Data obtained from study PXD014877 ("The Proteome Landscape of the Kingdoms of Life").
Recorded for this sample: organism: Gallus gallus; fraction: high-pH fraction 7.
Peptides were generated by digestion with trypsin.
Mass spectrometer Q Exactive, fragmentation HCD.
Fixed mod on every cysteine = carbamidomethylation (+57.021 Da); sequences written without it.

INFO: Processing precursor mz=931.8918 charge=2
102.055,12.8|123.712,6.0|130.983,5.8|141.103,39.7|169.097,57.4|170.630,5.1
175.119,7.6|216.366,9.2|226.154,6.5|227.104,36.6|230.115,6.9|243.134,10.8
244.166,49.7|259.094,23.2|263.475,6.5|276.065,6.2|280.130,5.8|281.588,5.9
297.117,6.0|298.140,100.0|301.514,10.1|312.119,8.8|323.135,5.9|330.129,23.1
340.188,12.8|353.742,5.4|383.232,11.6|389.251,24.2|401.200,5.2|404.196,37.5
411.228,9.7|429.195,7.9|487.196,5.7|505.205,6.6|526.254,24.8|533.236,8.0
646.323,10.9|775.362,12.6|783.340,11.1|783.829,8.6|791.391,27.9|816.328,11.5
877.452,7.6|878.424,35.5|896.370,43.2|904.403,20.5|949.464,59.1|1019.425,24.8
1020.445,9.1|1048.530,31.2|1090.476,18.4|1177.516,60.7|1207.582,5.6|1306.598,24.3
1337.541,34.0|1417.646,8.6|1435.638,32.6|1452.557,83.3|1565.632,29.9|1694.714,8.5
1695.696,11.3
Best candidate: APELDCSADEELECPK (confidence 99%)
Modifications: only the fixed ones | Chemical formula: C75H119N19O32S2 | Calculated monoisotopic mass: 1861.7710 Da | Mass error: -1.0 ppm | Cleavages seen: 14 of 15 | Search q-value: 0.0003 | Residues the ladder does not order: P15-K16
Assigned peaks:
244.166: y2
404.196: y3
533.236: y4
646.323: y5
775.362: y6
904.403: y7
1019.425: y8
1090.476: y9
1177.516: y10
1337.541: y11
1452.557: y12
1565.632: y13
783.340: y13^2+
1694.714: y14
896.370: y15^2+
169.097: b2
298.140: b3
411.228: b4
526.254: b5
226.154: y2-H2O
280.130: b3-H2O
141.103: a2
383.232: a4
227.104: int(PE)
243.134: int(EL)
259.094: int(EE)
276.065: int(DC)
340.188: int(PEL)
102.055: imm(E)